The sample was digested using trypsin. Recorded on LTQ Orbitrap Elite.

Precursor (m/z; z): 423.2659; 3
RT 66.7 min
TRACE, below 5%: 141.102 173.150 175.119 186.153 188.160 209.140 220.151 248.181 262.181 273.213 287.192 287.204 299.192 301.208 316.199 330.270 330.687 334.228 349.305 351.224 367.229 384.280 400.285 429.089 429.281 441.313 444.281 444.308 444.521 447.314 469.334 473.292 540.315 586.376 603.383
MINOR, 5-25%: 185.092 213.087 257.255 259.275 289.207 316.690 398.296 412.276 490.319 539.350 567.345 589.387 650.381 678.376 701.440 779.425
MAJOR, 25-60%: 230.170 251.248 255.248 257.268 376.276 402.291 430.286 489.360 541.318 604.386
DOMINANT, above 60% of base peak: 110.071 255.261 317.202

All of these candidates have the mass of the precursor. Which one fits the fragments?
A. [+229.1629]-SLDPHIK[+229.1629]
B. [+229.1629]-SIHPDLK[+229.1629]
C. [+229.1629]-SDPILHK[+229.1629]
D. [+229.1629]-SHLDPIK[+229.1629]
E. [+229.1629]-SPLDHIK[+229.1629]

Choice B ([+229.1629]-SIHPDLK[+229.1629]).

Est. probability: 0.99
Peaks accounted for:
  110.071 imm. H
  185.092 int(PD-CO)
  213.087 int(PD)
  230.170 cleaved tag
  289.207 a1
  317.202 b1
  351.224 y4++
  376.276 y1
  402.291 a2
  412.276 b2-H2O
  430.286 b2
  489.360 y2
  539.350 a3
  567.345 b3
  586.376 y3-H2O
  604.386 y3
  701.440 y4
  779.425 b5